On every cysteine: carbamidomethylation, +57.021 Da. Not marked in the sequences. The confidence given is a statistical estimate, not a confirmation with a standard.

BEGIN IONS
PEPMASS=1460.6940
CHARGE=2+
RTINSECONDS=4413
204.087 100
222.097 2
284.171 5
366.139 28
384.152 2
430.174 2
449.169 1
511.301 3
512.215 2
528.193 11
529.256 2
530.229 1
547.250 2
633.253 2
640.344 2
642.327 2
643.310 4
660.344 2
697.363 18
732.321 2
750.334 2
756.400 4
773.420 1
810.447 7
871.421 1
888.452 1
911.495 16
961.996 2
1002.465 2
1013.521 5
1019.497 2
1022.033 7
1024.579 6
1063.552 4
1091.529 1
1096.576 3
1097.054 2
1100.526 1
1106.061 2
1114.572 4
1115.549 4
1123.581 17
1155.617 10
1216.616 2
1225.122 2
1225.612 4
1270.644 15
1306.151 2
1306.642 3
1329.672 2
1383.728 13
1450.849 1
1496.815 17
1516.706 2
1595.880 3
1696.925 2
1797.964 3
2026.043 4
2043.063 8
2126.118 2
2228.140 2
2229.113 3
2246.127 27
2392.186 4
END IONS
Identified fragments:
284.17: y2 +HK
511.30: y4 +NI
640.34: y5 +E
697.36: y6 +G
810.45: y7 +L
911.50: y8 +T
1024.58: y9 +I
1155.62: y10 +M
1270.64: y11 +D
1383.73: y12 +L
1496.82: y13 +L
1595.88: y14 +V
1696.93: y15 +T
1797.96: y16 +T
547.25: b5
660.34: b6 +L
773.42: b7 +L
888.45: b8 +D
1019.50: b9 +M
430.17: b4-18
530.23: b5-17
642.33: b6-18
643.31: b6-17
756.40: b7-17
871.42: b8-17
1002.47: b9-17
1114.57: b10-18
1115.55: b10-17
1329.67: b12-17
204.09: ox HexNAc
366.14: ox HexHexNAc
528.19: ox Hex2HexNAc
1022.03: Y0(2+)
1123.58: Y1(2+)
1225.12: Y2(2+)
1306.15: Y3(2+)
2043.06: Y0
2246.13: Y1
2392.19: Y1+Fuc
1306.64: Y3(2+) 13C
Call: MN(HexNAc2Hex2Fuc1)TTVLLDMITLGENIHK selected as M+1
Estimated confidence: 90%
Formula: C122H207N25O52S2; Calculated monoisotopic mass: 2918.3763 Da; Matched intensity: 87%; Bond coverage: 14 of 17; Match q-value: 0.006; Protein's organism: Psylliodes chrysocephalus

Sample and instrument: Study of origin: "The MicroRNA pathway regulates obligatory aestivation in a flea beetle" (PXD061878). The biological material was derived from Psylliodes chrysocephalus. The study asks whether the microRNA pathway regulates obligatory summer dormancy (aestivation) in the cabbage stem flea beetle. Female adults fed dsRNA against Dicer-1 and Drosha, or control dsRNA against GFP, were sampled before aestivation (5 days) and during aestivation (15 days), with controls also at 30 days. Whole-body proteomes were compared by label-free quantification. Sample conditions: material: whole body, adult females (pool of 4). Cleavage enzyme: trypsin. MS2 spectra: HCD, acquired on Q Exactive.